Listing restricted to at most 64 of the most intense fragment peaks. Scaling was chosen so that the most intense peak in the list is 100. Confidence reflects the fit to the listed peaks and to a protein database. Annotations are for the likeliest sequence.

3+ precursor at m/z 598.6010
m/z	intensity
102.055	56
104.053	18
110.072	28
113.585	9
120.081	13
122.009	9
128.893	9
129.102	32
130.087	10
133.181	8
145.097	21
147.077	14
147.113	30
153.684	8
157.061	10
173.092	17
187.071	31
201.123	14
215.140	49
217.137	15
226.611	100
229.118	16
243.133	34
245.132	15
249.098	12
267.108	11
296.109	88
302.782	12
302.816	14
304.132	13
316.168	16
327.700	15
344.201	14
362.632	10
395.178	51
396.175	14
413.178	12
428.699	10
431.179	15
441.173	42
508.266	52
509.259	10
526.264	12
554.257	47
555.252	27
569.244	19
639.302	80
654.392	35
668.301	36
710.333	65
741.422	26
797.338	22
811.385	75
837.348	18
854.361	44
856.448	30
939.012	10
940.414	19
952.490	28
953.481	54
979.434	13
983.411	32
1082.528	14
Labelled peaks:
y1 +K: 147.11
y2 +C(+45.99): 296.11
y3 +V: 395.18
y4 +L: 508.27
y5 +M: 639.30
y6 +A: 710.33
y7 +T: 811.39
b4: 441.17
b5 +I: 554.26
b6 +N: 668.30
b7 +E: 797.34
b8 +G: 854.36
b9 +E: 983.41
y1-H2O: 129.10
y1-NH3: 130.09
y9-H2O: 979.43
b2-H2O: 157.06
b8-NH3: 837.35
b11-H2O^2+: 569.24
a2: 147.08
a4: 413.18
a5: 526.26
internal TA-CO: 145.10
internal TA: 173.09
internal EG: 187.07
internal ML-CO: 217.14
internal ML: 245.13
internal EH-H2O: 249.10
internal EH: 267.11
internal TAM: 304.13
internal AML: 316.17
internal MLV: 344.20
immonium E: 102.06
immonium M: 104.05
immonium H: 110.07
Candidate: SSEHINEGETAMLVC(+45.99)K (prob. 99%)
Theoretical neutral mass: 1792.7794 Da; Precursor mass error: +1.0 ppm; Share of listed intensity explained: 64%; Bond coverage: 12 of 15; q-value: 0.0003; Protein match: Basigin (BSG, P35613); Species: Homo sapiens; Precursor neutral mass: 1792.781 Da

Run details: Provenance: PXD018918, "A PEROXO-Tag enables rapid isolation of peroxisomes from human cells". Sampled organism(s): Homo sapiens. Recorded for this sample: strain: HEK293T; material: whole-cell lysate; extract: none (whole-cell digest); pool: Control-PEROXO and HA-PEROXO cells combined, high pH fractionated. Protease: trypsin. Mass spectrometer used: Q Exactive HF-X.